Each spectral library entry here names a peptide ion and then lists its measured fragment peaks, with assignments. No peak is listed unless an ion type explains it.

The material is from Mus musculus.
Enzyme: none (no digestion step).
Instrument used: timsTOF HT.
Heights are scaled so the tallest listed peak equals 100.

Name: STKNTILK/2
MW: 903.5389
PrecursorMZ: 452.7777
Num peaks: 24
260.199 19 y2
350.230 13 y6-NH3 2+
358.737 13 y6 2+
373.287 11 y3
403.232 10 a4
409.261 11 y7 2+
431.230 11 b4
443.776 22 parent-H2O 2+
444.261 18 parent-NH3 2+
474.333 22 y4
514.262 42 b5-H2O
532.275 9 b5
570.364 16 y5-H2O
588.373 100 y5
617.365 8 a6
627.348 16 b6-H2O
628.336 12 b6-NH3
645.354 38 b6
698.470 15 y6-H2O
716.468 90 y6
740.434 11 b7-H2O
741.405 8 b7-NH3
758.443 24 b7
817.524 13 y7
Assignment confidence: secure

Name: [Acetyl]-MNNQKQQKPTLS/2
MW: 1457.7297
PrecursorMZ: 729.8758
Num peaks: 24
288.103 8 b2
320.186 12 y3
374.150 7 a3
402.149 12 b3
417.234 85 y4
440.287 9 int KPTL
520.306 10 y9-H2O 2+
529.300 11 y9 2+
545.328 9 y5
586.333 9 y10 2+
586.829 11 y10 2+ isotope
641.271 19 b5-NH3
643.349 17 y11 2+
668.341 12 b11-H2O 2+
668.848 20 b11-NH3 2+
673.391 29 y6
677.350 21 b11 2+
720.880 12 parent-H2O 2+
721.360 100 parent-NH3 2+
784.423 11 y7-NH3
786.359 29 b6
801.445 16 y7
929.548 24 y8
1042.507 42 b8
Assignment confidence: secure